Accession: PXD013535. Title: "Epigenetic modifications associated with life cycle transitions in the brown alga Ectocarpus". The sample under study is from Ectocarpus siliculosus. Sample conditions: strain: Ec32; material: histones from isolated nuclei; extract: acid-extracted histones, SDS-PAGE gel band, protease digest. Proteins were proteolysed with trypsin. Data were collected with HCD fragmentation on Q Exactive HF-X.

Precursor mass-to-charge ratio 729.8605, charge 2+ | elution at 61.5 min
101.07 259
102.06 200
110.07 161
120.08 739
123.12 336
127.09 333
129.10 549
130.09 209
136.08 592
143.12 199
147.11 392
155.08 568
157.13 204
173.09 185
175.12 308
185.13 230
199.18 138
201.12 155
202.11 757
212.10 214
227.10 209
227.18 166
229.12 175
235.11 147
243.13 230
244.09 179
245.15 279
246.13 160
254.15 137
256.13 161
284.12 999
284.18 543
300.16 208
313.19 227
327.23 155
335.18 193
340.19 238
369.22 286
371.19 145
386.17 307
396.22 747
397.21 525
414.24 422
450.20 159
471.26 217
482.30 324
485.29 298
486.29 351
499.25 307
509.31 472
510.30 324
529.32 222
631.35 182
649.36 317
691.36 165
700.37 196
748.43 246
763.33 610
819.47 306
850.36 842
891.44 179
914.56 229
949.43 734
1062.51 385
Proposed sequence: GPELLVSPTDDMGK
ID confidence: 0.99
Formula: C62H103N15O23S | Calculated mass: 1457.7072 Da | Precursor mass error: -0.5 ppm | Protein's organism: Ectocarpus siliculosus | Precursor neutral mass: 1457.706 Da
Assigned peaks: y(1)+ (147.11) | y(3)+ (335.18) | y(4)+ (450.20) | y(7)+ (763.33) | y(8)+ (850.36) | y(9)+ (949.43) | y(10)+ (1062.51) | b(2)+ (155.08) | b(3)+ (284.12) | b(4)+ (397.21) | y(1)-H2O+ (129.10) | y(1)-NH3+ (130.09) | a(2)+ (127.09) | a(3)+ (256.13) | internal-PEL (340.19) | Imm-E (102.06)